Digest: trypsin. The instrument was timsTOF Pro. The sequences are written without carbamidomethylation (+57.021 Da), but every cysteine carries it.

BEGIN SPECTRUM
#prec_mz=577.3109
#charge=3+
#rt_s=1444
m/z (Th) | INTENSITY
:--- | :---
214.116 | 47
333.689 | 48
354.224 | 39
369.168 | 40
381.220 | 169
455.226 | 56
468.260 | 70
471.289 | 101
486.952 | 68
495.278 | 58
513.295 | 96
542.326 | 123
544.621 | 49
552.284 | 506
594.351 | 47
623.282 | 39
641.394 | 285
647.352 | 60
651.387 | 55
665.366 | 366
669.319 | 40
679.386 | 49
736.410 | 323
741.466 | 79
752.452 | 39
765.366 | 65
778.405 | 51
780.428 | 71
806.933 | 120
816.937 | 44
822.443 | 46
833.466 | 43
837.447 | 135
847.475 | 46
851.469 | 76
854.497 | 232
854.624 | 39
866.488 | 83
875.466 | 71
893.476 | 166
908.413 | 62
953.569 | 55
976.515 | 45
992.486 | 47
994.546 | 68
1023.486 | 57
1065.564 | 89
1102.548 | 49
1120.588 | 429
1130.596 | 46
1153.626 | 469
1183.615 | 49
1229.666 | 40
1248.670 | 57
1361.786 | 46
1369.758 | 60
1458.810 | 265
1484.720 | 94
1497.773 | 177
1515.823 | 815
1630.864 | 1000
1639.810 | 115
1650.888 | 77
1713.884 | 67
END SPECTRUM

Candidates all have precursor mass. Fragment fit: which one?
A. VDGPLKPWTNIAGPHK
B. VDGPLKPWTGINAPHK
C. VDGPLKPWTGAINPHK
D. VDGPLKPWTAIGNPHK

Answer D: VDGPLKPWTAIGNPHK.

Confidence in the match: confident
Peak assignments:
369.168,b4+
381.220,y3+
552.284,y5+
665.366,y6+
736.410,y7+
806.933,y15-H2O++
837.447,y8+
875.466,b8-H2O+
893.476,b8+
976.515,b9-H2O+
994.546,b9+
1065.564,b10+
1102.548,y10-H2O+
1120.588,y10+
1248.670,y11+
1361.786,y12+
1458.810,y13+
1515.823,y14+
1630.864,y15+
Likely co-fragmented peptide: VTVNVVAPGGIK (2+, m/z 577.35): y5+ 471.289, b5+ 513.295, y6+ 542.326, y7+ 641.394, y9+ 854.497, y10+ 953.569